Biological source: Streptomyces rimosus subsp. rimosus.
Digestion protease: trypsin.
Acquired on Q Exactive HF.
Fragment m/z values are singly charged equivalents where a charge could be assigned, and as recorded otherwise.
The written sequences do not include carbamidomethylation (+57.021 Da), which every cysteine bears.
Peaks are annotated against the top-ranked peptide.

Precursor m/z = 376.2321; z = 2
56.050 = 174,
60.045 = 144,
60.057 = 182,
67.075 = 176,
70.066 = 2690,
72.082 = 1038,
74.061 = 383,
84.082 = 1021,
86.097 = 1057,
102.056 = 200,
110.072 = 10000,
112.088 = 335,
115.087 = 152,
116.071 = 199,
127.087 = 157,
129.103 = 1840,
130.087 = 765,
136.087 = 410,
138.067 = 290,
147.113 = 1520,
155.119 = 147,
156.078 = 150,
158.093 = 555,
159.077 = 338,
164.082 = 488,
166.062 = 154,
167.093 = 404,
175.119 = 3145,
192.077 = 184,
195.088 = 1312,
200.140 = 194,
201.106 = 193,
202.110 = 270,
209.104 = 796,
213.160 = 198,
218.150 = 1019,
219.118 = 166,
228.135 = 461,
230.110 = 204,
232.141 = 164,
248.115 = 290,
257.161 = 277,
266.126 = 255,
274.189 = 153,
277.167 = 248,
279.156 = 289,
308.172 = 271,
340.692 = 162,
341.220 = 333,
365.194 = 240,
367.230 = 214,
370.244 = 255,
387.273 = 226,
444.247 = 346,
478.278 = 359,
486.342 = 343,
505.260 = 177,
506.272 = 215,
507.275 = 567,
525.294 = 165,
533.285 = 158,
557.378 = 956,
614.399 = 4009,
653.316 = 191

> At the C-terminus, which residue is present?
R, arginine.

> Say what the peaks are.
175.119 -> y1 +R, 274.189 -> y2 +V, 387.273 -> y3 +L, 486.342 -> y4 +V, 557.378 -> y5 +A, 614.399 -> y6 +G, 195.088 -> b2 +HG, 266.126 -> b3 +A, 365.194 -> b4 +V, 478.278 -> b5 +L, 158.093 -> y1-NH3, 257.161 -> y2-NH3, 370.244 -> y3-NH3, 248.115 -> b3-H2O, 167.093 -> a2, 367.230 -> p-H2O(2+), 213.160 -> internal VL, 228.135 -> internal GAV, 341.220 -> internal GAVL, 72.082 -> imm(V), 86.097 -> imm(L/I), 110.072 -> imm(H), 112.088 -> imm(R-NH3)

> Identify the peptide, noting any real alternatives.
HGAVLVR
Probability: 0.99
Lower-ranked matches: nothing close

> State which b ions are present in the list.
b2, b3, b4 and b5.

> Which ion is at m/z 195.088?
That peak, m/z 195.088, is b2: the first 2 residues (HG), charge 1+.

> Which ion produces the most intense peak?
The peak at m/z 110.072 is the ion imm(H), which here means the immonium ion of histidine.